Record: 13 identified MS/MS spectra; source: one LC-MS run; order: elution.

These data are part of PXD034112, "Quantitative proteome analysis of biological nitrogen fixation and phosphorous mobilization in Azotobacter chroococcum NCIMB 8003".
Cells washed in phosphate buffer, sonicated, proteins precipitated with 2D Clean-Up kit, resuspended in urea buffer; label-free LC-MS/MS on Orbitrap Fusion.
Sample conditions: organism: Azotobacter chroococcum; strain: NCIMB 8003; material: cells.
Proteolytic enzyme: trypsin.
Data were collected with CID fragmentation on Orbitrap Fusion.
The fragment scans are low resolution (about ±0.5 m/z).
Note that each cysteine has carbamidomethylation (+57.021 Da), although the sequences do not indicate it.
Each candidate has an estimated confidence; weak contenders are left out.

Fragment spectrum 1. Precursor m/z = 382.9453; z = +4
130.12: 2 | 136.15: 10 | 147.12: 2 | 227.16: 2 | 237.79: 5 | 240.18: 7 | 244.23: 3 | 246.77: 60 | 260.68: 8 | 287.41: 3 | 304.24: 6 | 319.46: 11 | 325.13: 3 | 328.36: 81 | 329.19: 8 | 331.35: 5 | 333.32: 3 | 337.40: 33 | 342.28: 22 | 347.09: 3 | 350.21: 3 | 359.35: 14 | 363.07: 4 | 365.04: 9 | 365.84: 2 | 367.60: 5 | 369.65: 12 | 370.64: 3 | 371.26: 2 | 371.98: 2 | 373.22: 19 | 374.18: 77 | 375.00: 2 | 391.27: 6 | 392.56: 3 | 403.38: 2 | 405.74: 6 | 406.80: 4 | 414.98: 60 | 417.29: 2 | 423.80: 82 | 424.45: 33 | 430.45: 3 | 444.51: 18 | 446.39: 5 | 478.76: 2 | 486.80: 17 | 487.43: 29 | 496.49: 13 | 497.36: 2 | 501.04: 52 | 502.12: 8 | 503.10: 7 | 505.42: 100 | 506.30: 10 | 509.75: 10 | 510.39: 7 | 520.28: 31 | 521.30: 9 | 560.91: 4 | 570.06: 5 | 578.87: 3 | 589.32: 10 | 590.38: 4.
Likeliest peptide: SREFYEKPTSER
Match confidence: very strong
Competing matches: nothing close
PTMs: none
Observed mass: 1527.752 Da
Order taken from the database: S1-R2, E11-R12
Identified fragments: 136.15 imm Y | 244.23 b2 | 246.77 y4^2+ | 304.24 y2 | 337.40 y8^3+ | 342.28 b5^2+ | 359.35 y6^2+ | 373.22 b3 | 391.27 y3 | 423.80 y7^2+ | 496.49 y8-H2O^2+ | 505.42 y8^2+ | 520.28 b4 | 521.30 b4 isotope | 578.87 y9^2+ | 589.32 y5 | 590.38 y5 isotope

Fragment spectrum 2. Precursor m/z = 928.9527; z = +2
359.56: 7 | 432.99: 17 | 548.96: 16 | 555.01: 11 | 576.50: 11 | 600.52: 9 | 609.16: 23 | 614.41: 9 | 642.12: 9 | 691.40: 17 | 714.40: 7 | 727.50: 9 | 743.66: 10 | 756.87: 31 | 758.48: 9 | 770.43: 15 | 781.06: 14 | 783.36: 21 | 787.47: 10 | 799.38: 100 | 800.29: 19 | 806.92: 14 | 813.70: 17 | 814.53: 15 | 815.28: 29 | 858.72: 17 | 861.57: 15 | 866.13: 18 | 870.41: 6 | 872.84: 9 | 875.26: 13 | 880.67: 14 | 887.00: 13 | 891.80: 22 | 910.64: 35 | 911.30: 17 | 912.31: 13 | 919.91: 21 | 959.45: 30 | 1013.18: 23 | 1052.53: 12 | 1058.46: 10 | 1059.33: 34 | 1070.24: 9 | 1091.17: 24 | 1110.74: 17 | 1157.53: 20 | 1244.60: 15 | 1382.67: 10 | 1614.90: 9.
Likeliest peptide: ASTESHADVGDKANDALR
Match confidence: strong
Competing matches: nothing close
PTMs: none
Observed mass: 1855.891 Da
Order taken from the database: A1-S5, A7-D8, G10-D11, K12-D15, A16-R18
Identified fragments: 359.56 y3 | 691.40 y13^2+ | 770.43 y7-NH3 | 787.47 y7 | 799.38 b8 | 800.29 b8 isotope | 870.41 a9 | 919.91 prec-H2O^2+ | 959.45 y9 | 1052.53 b11-H2O | 1058.46 y10 | 1070.24 b11 | 1244.60 y12

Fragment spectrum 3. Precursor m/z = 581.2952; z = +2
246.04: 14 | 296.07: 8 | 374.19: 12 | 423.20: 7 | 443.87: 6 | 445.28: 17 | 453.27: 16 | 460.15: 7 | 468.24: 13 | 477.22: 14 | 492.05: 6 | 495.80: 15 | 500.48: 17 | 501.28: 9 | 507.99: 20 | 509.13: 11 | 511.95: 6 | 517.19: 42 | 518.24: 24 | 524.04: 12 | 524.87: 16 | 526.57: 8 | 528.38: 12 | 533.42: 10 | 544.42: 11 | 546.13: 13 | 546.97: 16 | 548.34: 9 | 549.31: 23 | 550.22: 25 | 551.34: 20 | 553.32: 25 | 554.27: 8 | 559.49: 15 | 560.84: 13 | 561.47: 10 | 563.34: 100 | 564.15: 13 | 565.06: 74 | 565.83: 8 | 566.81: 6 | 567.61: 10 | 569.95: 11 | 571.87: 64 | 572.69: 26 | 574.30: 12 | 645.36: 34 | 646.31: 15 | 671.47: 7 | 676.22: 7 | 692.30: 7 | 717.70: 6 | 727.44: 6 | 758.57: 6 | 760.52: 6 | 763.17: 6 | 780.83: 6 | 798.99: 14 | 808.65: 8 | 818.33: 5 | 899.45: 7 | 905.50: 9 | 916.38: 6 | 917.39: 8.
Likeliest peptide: GAQM(ox)IAEAQAR
Match confidence: very strong
Competing matches: nothing close
PTMs: oxidation on M4
Observed mass: 1160.576 Da
Order taken from the database: G1-Q3, A10-R11
Identified fragments: 246.04 y2 | 374.19 y3 | 445.28 y4 | 453.27 y8^2+ | 517.19 b5 | 571.87 prec-H2O^2+ | 574.30 y5 | 645.36 y6 | 646.31 y6 isotope | 758.57 y7 | 899.45 b9-NH3 | 905.50 y8 | 916.38 b9

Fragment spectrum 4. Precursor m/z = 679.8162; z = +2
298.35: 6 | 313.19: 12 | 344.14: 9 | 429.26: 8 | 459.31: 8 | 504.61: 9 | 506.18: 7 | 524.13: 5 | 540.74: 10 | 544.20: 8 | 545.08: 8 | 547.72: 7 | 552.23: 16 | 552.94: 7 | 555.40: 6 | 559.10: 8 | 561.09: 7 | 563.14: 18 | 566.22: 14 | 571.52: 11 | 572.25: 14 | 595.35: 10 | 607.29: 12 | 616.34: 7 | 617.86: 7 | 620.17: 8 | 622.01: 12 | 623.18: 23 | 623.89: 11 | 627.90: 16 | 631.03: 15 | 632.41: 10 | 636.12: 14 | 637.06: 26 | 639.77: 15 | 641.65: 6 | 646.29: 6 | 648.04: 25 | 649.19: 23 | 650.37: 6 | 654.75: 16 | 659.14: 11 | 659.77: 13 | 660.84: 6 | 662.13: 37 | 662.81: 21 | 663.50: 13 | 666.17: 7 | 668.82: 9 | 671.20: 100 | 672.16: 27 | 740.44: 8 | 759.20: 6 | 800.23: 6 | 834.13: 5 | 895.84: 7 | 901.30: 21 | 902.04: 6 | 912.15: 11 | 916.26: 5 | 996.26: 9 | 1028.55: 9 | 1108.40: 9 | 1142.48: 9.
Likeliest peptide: SENQTYDSSSIK
Match confidence: strong
Competing matches: nothing close
PTMs: none
Observed mass: 1357.618 Da
Order taken from the database: S1-E2, T5-K12
Identified fragments: 313.19 b3-H2O | 459.31 b4 | 671.20 prec-H2O^2+ | 1028.55 y9 | 1142.48 y10

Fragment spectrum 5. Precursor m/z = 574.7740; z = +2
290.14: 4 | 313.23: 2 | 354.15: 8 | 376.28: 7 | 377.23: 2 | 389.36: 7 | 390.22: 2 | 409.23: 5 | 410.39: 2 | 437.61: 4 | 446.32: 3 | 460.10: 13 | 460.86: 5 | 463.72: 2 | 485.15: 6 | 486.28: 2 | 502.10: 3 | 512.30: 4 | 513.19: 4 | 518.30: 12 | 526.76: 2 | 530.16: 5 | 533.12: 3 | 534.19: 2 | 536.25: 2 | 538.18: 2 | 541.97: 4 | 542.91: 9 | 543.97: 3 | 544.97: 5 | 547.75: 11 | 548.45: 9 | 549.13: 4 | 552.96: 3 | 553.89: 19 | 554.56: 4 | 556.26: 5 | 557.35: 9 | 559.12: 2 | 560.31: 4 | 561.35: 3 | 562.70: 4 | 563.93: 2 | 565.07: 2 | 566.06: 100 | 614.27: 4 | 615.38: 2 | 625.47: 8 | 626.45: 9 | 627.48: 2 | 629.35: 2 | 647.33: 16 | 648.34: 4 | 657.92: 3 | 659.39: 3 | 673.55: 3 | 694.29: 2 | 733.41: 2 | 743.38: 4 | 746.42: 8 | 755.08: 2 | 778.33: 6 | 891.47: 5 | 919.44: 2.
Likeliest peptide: QELMEEVDR
Match confidence: very strong
Competing matches: nothing close
PTMs: none
Observed mass: 1147.533 Da
Order taken from the database: Q1-E2, D8-R9
Identified fragments: 290.14 y2 | 354.15 b3-NH3 | 389.36 y3 | 390.22 y3 isotope | 518.30 y4 | 566.06 prec-H2O^2+ | 614.27 b5-NH3 | 629.35 y5-H2O | 647.33 y5 | 648.34 y5 isotope | 743.38 b6-NH3 | 778.33 y6 | 891.47 y7

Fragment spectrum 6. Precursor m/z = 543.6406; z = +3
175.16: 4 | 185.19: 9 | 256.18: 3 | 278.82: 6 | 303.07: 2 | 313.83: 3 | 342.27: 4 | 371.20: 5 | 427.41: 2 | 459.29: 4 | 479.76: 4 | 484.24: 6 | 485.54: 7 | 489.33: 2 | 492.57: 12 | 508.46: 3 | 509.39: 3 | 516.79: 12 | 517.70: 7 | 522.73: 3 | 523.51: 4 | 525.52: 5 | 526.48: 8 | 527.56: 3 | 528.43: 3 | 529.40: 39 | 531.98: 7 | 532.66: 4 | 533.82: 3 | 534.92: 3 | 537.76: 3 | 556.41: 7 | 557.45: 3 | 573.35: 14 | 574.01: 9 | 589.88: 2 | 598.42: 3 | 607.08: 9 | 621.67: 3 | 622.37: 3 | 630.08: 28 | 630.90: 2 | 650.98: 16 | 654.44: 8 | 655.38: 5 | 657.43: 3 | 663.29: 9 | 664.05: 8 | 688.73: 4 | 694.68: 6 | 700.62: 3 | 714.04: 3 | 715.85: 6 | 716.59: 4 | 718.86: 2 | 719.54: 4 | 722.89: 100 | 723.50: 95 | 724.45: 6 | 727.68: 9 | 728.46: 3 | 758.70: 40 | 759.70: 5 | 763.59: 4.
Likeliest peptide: LAGELLDASEGKGAAVK
Match confidence: very strong
Competing matches: nothing close
PTMs: none
Observed mass: 1627.900 Da
Order taken from the database: G3-E4, D7-K17
Identified fragments: 185.19 b2 | 484.24 b5 | 516.79 y11^2+ | 573.35 y6 or y12^2+ | 630.08 y13^2+ | 722.89 y15^2+ | 758.70 y16^2+

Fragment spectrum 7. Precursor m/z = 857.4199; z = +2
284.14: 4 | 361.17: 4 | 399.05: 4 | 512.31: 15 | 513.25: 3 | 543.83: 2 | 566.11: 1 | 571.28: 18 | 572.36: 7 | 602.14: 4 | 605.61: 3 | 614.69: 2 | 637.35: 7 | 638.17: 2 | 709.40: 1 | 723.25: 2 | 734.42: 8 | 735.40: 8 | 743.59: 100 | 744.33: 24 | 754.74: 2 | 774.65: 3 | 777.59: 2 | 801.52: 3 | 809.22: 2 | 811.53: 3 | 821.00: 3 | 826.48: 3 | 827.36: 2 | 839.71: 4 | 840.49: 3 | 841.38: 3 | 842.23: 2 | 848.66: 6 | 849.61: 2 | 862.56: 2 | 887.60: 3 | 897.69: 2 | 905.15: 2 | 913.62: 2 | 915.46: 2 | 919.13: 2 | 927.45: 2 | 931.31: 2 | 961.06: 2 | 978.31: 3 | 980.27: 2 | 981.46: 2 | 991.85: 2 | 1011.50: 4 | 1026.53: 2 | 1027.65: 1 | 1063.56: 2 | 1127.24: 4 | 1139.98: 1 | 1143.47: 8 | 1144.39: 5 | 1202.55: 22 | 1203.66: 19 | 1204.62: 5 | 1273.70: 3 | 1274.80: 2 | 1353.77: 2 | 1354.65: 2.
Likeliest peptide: IDPDAPNEQYPIGER
Match confidence: very strong
Competing matches: nothing close
PTMs: none
Observed mass: 1712.825 Da
Order taken from the database: I1-D2, P3-D4, P6-Q9, P11-I12, G13-R15
Identified fragments: 361.17 y3 | 512.31 b5 | 513.25 b5 isotope | 571.28 y5 | 572.36 y5 isotope | 637.35 y11^2+ | 734.42 y6 | 743.59 y13^2+ | 980.27 b9 | 1143.47 b10 | 1144.39 b10 isotope | 1202.55 y10 | 1203.66 y10 isotope | 1273.70 y11 | 1274.80 y11 isotope | 1353.77 b12 | 1354.65 b12 isotope

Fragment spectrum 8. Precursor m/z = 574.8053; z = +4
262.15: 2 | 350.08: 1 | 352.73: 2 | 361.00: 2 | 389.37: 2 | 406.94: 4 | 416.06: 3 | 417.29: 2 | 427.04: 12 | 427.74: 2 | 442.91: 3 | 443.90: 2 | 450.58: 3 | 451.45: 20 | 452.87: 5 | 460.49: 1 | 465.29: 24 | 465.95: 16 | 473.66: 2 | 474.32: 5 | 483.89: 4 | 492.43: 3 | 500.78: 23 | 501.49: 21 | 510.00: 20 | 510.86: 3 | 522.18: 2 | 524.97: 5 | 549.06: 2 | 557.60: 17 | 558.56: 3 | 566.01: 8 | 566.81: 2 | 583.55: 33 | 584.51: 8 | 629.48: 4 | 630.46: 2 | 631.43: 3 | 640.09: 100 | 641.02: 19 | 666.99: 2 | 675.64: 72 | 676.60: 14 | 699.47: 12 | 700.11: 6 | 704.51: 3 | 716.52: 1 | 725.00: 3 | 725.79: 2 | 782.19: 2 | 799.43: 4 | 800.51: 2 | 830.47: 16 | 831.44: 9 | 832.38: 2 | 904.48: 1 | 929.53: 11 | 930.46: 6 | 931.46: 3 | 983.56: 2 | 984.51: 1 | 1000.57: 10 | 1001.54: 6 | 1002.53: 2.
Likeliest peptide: EAPLHVSNVAIFNAETNKADR
Match confidence: very strong
Competing matches: nothing close
PTMs: none
Observed mass: 2295.192 Da
Order taken from the database: E1-A2, P3-N8, F12-N13, A14-E15, T16-R21
Identified fragments: 427.04 y11^3+ | 452.87 y8^2+ | 474.32 b9^2+ | 510.00 b10^2+ or y9^2+ | 557.60 b11-H2O^2+ | 583.55 y10^2+ | 640.09 b12^2+ or y11^2+ | 675.64 y12^2+ | 699.47 y19^3+ | 704.51 y6 | 725.00 y13^2+ | 830.47 b8-H2O | 929.53 b9-H2O

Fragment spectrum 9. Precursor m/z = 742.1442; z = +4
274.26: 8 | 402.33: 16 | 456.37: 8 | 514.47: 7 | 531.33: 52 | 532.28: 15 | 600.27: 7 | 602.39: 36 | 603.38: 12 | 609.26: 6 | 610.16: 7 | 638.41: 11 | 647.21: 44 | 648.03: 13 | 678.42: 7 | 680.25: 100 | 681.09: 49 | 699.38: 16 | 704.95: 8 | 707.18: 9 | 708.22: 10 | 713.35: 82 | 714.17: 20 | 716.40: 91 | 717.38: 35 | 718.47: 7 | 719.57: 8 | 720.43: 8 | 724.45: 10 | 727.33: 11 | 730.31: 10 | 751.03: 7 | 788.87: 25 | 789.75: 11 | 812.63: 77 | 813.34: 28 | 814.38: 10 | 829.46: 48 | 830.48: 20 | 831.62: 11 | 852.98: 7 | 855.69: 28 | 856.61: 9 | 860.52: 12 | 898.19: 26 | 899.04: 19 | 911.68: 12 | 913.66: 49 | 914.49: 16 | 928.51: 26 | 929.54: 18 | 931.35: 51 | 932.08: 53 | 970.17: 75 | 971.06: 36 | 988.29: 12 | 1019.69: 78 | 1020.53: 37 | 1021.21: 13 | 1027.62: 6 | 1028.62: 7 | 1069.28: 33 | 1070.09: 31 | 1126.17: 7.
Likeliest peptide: GKHKPEYTPHVDTGDYIVVINAEQVR
Match confidence: strong
Competing matches: nothing close
PTMs: none
Observed mass: 2964.548 Da
Order taken from the database: G1-Y16
Identified fragments: 274.26 y2 | 402.33 y3 | 514.47 y9^2+ | 531.33 y4 | 532.28 y4 isotope | 602.39 y5 | 603.38 y5 isotope | 647.21 b17^3+ | 680.25 b18^3+ | 699.38 y6-NH3 | 713.35 b19^3+ | 716.40 y6 | 717.38 y6 isotope | 788.87 y14^2+ or b21^3+ | 812.63 b22^3+ | 829.46 y7 | 830.48 y7 isotope | 855.69 b23^3+ | 898.19 b24^3+ | 913.66 b16^2+ | 928.51 y8 | 929.54 y8 isotope | 931.35 b25^3+ | 970.17 b17^2+ | 1019.69 b18^2+ | 1027.62 y9 | 1069.28 b19^2+

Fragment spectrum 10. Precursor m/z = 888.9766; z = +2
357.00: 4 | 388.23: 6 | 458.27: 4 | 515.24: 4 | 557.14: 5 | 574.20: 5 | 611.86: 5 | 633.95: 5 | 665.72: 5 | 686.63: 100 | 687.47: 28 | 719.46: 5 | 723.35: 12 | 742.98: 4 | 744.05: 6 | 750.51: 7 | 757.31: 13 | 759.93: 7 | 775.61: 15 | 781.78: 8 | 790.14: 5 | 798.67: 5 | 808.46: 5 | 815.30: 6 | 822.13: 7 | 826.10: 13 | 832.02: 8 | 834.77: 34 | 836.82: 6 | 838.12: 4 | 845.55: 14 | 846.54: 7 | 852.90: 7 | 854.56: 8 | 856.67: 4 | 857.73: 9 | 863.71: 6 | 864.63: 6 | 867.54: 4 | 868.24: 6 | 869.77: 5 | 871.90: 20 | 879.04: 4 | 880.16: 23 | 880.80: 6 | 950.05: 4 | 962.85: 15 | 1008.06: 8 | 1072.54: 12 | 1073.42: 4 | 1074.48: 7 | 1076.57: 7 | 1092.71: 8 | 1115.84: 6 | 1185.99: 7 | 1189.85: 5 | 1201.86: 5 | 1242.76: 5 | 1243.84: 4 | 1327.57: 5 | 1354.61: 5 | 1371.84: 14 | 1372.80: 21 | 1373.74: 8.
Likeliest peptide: EYIPAIQKGIEEQMK
Match confidence: very strong
Competing matches: nothing close
PTMs: none
Observed mass: 1775.939 Da
Order taken from the database: E1-Y2, I3-I6, Q7-E11, E12-K15
Identified fragments: 686.63 y12^2+ or b12^2+ | 687.47 b6 | 742.98 y13^2+ | 880.16 prec-H2O^2+ | 1242.76 b11 | 1243.84 b11 isotope | 1371.84 y12 or b12

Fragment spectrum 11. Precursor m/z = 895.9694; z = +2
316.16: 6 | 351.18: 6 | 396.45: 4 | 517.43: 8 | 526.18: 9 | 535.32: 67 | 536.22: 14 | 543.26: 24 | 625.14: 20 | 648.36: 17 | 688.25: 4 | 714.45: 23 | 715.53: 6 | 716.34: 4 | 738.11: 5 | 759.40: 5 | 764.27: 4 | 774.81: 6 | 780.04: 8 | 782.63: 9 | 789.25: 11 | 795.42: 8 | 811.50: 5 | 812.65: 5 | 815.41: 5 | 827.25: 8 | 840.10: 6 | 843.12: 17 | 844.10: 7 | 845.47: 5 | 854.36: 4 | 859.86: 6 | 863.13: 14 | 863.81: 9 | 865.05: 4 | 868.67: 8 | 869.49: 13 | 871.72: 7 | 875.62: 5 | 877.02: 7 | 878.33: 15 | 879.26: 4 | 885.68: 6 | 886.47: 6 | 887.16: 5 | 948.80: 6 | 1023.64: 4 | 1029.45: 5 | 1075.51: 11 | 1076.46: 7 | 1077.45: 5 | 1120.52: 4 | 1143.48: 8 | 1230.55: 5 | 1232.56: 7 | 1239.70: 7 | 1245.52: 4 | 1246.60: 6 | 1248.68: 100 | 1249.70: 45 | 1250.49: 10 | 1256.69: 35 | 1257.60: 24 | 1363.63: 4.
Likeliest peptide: INAEDPKNNFLPSFGK
Match confidence: very strong
Competing matches: nothing close
PTMs: none
Observed mass: 1789.924 Da
Order taken from the database: I1-N2, A3-E4, P6-K7, P12-S13, F14-K16
Identified fragments: 351.18 y3 | 526.18 b5-NH3 | 535.32 y5 | 536.22 y5 isotope | 543.26 b5 | 625.14 y11^2+ | 648.36 y6 | 782.63 y14^2+ | 795.42 y7 | 1023.64 y9 | 1143.48 b10 | 1239.70 b11-NH3 | 1248.68 y11 | 1249.70 y11 isotope | 1256.69 b11 | 1257.60 b11 isotope | 1363.63 y12

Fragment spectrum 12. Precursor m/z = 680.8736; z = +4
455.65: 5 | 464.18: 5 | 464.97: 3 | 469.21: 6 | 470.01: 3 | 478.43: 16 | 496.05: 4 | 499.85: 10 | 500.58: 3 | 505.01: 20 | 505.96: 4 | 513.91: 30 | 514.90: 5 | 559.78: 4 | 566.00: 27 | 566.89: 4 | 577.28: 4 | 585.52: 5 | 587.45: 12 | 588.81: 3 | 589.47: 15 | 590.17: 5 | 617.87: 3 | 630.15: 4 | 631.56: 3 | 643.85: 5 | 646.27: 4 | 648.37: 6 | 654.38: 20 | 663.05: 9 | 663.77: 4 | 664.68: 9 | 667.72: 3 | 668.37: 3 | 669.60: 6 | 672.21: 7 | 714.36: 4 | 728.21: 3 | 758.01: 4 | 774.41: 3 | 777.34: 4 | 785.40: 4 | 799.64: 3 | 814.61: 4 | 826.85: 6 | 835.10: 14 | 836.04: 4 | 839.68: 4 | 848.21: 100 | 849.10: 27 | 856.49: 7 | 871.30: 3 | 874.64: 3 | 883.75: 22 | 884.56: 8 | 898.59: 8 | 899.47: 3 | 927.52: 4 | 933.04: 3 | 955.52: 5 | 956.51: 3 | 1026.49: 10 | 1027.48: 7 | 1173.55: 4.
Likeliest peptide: AFTQHTGLVAPLDRANVDTDQIIPK
Match confidence: very strong
Competing matches: nothing close
PTMs: none
Observed mass: 2719.465 Da
Order taken from the database: A1-F2, T3-L8, P11-D18, T19-K25
Identified fragments: 478.43 b9^2+ | 513.91 b10^2+ | 566.00 y15^3+ | 589.47 y16^3+ | 814.61 y7 | 835.10 y23^3+ | 848.21 y15^2+ | 856.49 b8 | 883.75 y16^2+ | 933.04 y17^2+ | 955.52 b9 | 956.51 b9 isotope | 1026.49 b10 | 1027.48 b10 isotope

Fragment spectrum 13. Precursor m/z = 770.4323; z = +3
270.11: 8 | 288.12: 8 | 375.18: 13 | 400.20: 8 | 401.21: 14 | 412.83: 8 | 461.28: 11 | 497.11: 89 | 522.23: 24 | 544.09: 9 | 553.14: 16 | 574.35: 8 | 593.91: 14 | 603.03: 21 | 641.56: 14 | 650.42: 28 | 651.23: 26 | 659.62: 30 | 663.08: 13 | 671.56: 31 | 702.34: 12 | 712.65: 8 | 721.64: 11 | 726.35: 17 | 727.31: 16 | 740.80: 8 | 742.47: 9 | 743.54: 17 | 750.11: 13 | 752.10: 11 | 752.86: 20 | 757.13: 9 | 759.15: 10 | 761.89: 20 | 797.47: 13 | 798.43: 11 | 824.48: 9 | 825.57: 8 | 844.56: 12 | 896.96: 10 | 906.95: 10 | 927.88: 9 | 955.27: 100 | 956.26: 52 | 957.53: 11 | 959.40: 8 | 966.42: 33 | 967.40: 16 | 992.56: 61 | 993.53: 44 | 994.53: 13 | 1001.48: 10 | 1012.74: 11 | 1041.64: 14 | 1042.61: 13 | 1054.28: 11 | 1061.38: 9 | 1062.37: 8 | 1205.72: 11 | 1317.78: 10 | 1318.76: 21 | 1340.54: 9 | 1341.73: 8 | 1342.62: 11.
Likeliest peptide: STVLPGTVHNVVIPALEQYSGK
Match confidence: strong
Competing matches: nothing close
PTMs: none
Observed mass: 2308.275 Da
Order taken from the database: S1-T2, G6-I13, P14-A15, L16-K22
Identified fragments: 270.11 b3-H2O | 288.12 b3 | 401.21 b4 | 412.83 y7^2+ | 497.11 y9^2+ | 593.91 b12-H2O^2+ or y11-H2O^2+ | 603.03 y11^2+ or b12^2+ | 650.42 b13-H2O^2+ | 659.62 b13^2+ | 743.54 b15^2+ | 824.48 y7 | 906.95 y17^2+ | 955.27 y18^2+ | 992.56 y9 | 993.53 y9 isotope | 1061.38 y20^2+ | 1317.78 b13